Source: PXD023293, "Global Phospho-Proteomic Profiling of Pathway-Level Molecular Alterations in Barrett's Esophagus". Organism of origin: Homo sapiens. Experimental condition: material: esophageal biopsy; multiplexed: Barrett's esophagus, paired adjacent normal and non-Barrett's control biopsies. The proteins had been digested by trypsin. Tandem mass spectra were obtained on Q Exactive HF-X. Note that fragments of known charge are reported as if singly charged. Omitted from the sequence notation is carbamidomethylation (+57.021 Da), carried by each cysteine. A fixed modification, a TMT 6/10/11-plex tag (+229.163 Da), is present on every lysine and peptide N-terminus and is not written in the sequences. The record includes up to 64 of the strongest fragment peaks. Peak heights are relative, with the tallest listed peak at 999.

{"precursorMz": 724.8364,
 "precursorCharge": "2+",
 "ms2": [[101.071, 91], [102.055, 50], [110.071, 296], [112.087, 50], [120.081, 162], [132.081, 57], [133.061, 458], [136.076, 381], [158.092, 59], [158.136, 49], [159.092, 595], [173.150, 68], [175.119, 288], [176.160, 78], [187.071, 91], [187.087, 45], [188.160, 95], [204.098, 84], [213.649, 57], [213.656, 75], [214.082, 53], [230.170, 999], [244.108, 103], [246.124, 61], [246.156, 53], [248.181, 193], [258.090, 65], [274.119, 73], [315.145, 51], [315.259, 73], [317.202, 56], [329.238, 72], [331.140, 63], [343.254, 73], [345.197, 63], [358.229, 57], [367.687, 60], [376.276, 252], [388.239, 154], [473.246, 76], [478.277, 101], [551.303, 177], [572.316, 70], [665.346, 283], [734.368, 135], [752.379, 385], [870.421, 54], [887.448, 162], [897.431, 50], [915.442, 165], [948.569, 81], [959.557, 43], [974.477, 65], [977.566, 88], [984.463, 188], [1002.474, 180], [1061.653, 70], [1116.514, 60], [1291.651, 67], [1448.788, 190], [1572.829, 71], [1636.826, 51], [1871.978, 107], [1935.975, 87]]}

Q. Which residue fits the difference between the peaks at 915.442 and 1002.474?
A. That is a gap of 87.032, so it matches serine (S) (residue mass 87.032).

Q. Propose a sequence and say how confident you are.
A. SAYNSYSWGAN 0.99

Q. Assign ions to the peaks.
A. 230.170 (whole tag), 159.092 (Imm-W), 133.061 (y1), 752.379 (b5), 136.076 (Imm-Y), 665.346 (b4), 984.463 (b7-H2O), 1002.474 (b7), 551.303 (b3), 915.442 (b6), 887.448 (a6), 388.239 (b2), 734.368 (b5-H2O), 187.071 (y2-NH3), 204.098 (y2), 974.477 (a7), 331.140 (internal-SWG), 317.202 (b1), 315.145 (internal-WGA), 897.431 (b6-H2O)

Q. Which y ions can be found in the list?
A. y1 and y2.

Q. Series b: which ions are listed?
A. b1, b2, b3, b4, b5, b6 and b7.